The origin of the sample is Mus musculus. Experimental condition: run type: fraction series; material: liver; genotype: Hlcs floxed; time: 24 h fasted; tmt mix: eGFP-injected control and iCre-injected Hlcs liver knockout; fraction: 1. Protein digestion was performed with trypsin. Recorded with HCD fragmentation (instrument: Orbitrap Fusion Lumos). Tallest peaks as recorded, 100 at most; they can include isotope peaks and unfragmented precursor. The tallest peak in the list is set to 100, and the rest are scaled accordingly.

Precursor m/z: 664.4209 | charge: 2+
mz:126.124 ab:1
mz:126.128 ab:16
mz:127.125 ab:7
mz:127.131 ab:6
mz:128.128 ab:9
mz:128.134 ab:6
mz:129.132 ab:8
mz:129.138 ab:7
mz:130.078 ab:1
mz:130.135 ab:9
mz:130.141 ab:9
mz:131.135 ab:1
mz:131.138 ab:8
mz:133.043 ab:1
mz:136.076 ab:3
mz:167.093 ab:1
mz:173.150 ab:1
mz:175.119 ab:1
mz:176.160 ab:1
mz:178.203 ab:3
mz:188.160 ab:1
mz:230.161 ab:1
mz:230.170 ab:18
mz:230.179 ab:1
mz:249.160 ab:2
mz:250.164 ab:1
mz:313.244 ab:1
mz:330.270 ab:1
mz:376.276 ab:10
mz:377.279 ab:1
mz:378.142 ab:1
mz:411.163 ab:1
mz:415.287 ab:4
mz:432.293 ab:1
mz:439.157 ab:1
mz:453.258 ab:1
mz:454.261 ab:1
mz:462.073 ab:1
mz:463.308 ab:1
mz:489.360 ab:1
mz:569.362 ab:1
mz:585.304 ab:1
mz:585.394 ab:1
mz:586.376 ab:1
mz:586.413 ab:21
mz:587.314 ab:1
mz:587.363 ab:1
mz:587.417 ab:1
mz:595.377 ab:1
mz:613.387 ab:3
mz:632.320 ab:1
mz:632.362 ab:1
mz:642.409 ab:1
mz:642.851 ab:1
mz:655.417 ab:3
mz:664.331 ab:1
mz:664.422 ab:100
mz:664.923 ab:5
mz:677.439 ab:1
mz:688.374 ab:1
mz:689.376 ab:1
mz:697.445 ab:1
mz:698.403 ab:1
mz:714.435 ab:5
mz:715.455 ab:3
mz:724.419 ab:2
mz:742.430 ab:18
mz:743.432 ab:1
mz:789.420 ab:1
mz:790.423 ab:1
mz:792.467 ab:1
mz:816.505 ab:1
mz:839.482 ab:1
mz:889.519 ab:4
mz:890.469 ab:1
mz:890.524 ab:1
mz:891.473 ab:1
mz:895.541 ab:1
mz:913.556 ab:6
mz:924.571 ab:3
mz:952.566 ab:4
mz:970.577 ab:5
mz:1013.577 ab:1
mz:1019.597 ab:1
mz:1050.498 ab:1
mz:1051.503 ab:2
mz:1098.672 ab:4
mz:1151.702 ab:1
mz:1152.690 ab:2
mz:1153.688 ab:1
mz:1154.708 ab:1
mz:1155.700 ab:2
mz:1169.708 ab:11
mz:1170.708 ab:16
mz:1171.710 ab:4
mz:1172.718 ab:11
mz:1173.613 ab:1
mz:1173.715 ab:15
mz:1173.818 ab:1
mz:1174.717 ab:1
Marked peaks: 376.276: y(1) +K[TMT6plex], 489.360: y(2) +L, 586.413: y(3) +P, 715.455: y(4) +E, 816.505: y(5) +T, 913.556: y(6) +P, 970.577: y(7) +G, 415.287: b(2) +K[TMT6plex]G, 613.387: b(4) +PT, 742.430: b(5) +E, 839.482: b(6) +P, 952.566: b(7) +L, 697.445: y(4)-H2O, 895.541: y(6)-H2O, 595.377: b(4)-H2O, 724.419: b(5)-H2O, 330.270: a(1), 585.394: a(4), 714.435: a(5), 924.571: a(7), 655.417: prec-H2O^2, 664.422: prec^2, 230.170: intact tag, 126.124: reporter, 126.128: reporter, 127.125: reporter, 127.131: reporter, 128.128: reporter, 128.134: reporter, 129.132: reporter, 129.138: reporter, 130.135: reporter, 130.141: reporter, 131.135: reporter, 131.138: reporter, 377.279: y(1) M+1, 587.417: y(3) M+1, 664.923: prec^2 M+1, 743.432: b(5) M+1
Rank 1: K[TMT6plex]GPTEPLK[TMT6plex]
Estimated confidence: 0.75
Competing matches: [TMT6plex]-KGPTEPLK[TMT6plex] (0.20)
The site of the modification is ambiguous.
Source protein: Pyridoxal phosphate homeostasis protein (Plpbp, Q9Z2Y8)
Neutral mass: 1326.827 Da